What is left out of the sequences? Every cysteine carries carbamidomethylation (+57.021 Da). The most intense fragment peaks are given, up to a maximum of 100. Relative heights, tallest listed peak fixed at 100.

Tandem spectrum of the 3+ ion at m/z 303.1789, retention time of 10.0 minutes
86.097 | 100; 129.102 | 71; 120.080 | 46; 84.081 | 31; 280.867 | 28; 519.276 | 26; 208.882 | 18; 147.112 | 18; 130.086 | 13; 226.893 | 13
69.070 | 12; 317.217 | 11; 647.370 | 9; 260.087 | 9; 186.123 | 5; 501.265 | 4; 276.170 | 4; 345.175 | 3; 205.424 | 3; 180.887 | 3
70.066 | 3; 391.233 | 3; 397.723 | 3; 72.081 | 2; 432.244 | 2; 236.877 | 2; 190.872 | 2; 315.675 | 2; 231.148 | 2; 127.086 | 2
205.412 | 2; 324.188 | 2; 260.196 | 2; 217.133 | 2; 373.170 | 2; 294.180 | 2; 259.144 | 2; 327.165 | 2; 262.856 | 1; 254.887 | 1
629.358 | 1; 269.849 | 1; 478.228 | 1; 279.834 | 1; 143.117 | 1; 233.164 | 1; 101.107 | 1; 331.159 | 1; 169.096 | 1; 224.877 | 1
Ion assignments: {"147.112": "y1 +K", "260.196": "y2 +L", "317.217": "y3 +G", "432.244": "y4 +D", "519.276": "y5 +S", "647.370": "y6 +K", "324.188": "y6(2+)", "397.723": "y7(2+) +F", "129.102": "y1-H2O", "130.086": "y1-NH3", "501.265": "y5-H2O", "629.358": "y6-H2O", "315.675": "y6-NH3(2+)", "186.123": "b3-H2O(2+)", "233.164": "a2", "260.087": "internal-SDG", "276.170": "internal-FK", "331.159": "internal-KSD", "373.170": "internal-SDGL", "478.228": "internal-FKSD", "84.081": "imm(K-NH3)", "86.097": "imm(L/I)", "101.107": "imm(K)", "120.080": "imm(F)"}
Possible peptides: {"IFKSDGLK": "very strong, 99%"}
Modifications: none; Chemical formula: C42H70N10O12; Mass error: -2.9 ppm; Share of listed intensity explained: 76%; Backbone bonds with an ion: 7 of 7; Source protein: ADP/ATP translocase 1 (Slc25a4, P48962)

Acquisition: The sample comes from Mus musculus. Experimental condition: genotype: wild type; treatment: IgG control pull-down. Proteolysis: trypsin. Spectra were recorded on Q Exactive using HCD fragmentation.